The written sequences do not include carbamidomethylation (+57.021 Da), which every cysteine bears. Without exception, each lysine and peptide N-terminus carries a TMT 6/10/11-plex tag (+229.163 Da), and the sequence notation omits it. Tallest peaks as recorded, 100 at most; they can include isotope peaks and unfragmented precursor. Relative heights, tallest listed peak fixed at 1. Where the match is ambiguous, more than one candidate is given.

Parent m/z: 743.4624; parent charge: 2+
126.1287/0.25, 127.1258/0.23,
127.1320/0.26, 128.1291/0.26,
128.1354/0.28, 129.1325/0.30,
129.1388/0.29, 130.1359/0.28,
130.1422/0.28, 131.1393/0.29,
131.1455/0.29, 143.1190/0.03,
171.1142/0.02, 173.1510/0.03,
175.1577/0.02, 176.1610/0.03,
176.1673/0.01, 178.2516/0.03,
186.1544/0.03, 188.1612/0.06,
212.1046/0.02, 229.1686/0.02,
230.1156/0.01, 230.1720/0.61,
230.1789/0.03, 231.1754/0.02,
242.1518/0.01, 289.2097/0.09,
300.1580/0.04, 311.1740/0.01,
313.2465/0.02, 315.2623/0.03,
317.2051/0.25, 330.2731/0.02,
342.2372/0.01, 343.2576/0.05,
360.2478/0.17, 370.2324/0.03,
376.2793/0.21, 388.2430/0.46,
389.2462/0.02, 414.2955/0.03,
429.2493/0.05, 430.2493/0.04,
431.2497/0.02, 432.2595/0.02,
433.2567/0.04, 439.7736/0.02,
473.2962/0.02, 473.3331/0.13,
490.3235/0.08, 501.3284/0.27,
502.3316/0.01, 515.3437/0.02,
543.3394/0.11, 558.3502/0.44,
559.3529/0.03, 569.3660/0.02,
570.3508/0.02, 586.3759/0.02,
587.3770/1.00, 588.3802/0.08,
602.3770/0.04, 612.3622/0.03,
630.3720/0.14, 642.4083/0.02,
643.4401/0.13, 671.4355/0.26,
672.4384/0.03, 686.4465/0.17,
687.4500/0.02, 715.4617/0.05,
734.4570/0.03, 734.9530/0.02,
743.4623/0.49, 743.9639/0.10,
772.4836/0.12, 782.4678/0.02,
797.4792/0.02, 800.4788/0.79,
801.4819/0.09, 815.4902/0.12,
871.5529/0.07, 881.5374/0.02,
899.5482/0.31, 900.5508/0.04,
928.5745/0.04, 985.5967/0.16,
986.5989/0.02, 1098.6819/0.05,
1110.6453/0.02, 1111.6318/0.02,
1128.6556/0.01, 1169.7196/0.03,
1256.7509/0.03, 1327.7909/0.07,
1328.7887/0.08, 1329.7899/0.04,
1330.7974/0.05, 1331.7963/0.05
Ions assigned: 376.2793 = y1, 490.3235 = y2, 587.3770 = y3, 686.4465 = y4, 815.4902 = y5, 928.5745 = y6, 985.5967 = y7, 1098.6819 = y8, 1169.7196 = y9, 317.2051 = b1, 388.2430 = b2, 501.3284 = b3, 558.3502 = b4, 671.4355 = b5, 800.4788 = b6, 899.5482 = b7, 1110.6453 = b9, 473.2962 = y2-17, 569.3660 = y3-18, 570.3508 = y3-17, 797.4792 = y5-18, 370.2324 = b2-18, 782.4678 = b6-18, 881.5374 = b7-18, 289.2097 = a1, 360.2478 = a2, 473.3331 = a3, 643.4401 = a5, 772.4836 = a6, 871.5529 = a7, 734.4570 = precursor-18^2, 743.4623 = precursor^2, 143.1190 = internal IG-28, 171.1142 = internal IG, 212.1046 = internal PN, 242.1518 = internal AIG, 300.1580 = internal GIE, 311.1740 = internal VPN, 230.1720 = intact tag, 126.1287 = reporter, 127.1258 = reporter, 127.1320 = reporter, 128.1291 = reporter, 128.1354 = reporter, 129.1325 = reporter, 129.1388 = reporter, 130.1359 = reporter, 130.1422 = reporter, 131.1393 = reporter, 131.1455 = reporter, 231.1754 = intact tag iso1, 389.2462 = b2 iso1, 502.3316 = b3 iso1, 559.3529 = b4 iso1, 588.3802 = y3 iso1, 672.4384 = b5 iso1, 687.4500 = y4 iso1, 734.9530 = precursor-18^2 iso1, 743.9639 = precursor^2 iso1, 801.4819 = b6 iso1, 900.5508 = b7 iso1, 986.5989 = y7 iso1
Match: SAIGIEVPNK
Conf.: high
Molecular formula: C61[13C]8H118N14[15N]2O19 | Calculated mass: 1484.8968 Da | Error: +9.0 ppm | Intensity explained: 88% | Backbone bonds with an ion: 9 of 9 | Taxon: Desulfitobacterium hafniense

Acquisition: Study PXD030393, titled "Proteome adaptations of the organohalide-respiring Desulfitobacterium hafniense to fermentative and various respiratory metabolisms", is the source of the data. The sample was taken from Desulfitobacterium hafniense DCB-2. Enzyme: trypsin. Acquisition details: instrument Orbitrap Fusion Lumos, fragmentation HCD.